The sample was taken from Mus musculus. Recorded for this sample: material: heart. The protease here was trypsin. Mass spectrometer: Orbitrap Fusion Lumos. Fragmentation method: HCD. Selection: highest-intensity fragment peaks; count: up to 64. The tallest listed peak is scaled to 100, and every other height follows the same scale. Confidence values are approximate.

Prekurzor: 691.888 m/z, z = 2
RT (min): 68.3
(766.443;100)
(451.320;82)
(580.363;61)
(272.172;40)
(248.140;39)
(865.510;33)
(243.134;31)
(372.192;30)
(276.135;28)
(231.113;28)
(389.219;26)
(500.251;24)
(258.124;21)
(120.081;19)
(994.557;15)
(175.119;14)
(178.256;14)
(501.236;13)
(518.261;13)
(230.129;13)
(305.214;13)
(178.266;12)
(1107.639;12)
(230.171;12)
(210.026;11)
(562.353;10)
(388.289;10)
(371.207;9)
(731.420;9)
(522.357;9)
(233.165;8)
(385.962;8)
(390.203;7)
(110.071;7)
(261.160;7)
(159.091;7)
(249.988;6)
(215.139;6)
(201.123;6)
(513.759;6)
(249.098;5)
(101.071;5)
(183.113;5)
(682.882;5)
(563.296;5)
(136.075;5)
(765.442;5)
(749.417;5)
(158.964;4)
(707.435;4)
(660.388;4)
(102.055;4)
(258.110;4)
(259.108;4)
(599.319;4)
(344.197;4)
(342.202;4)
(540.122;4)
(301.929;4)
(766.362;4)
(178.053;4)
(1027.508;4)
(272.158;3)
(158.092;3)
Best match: QFLEVWEK(+304.21) (prob. 99%)
PTMs: a TMTpro tag on K8
Molecular formula: C60[13C]7H100N12[15N]2O17
Monoisotopic mass: 1381.7566 Da
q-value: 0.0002
Residues whose order the peaks leave open: Q1-F2
Annotated peaks: 451.32 y1, 580.36 y2, 766.44 y3, 865.51 y4, 994.56 y5, 1107.64 y6, 276.14 b2, 389.22 b3, 518.26 b4, 562.35 y2-H2O, 749.42 y3-NH3, 258.12 b2-H2O, 259.11 b2-NH3, 371.21 b3-H2O, 372.19 b3-NH3, 500.25 b4-H2O, 501.24 b4-NH3, 599.32 b5-H2O, 101.07 a1, 248.14 a2, 682.88 precursor-H2O++, 215.14 internal LE-CO, 233.17 internal FL-CO, 243.13 internal LE, 261.16 internal FL, 342.20 internal LEV, 390.20 internal FLE, 102.06 imm. E, 120.08 imm. F, 159.09 imm. W, 305.21 cleaved tag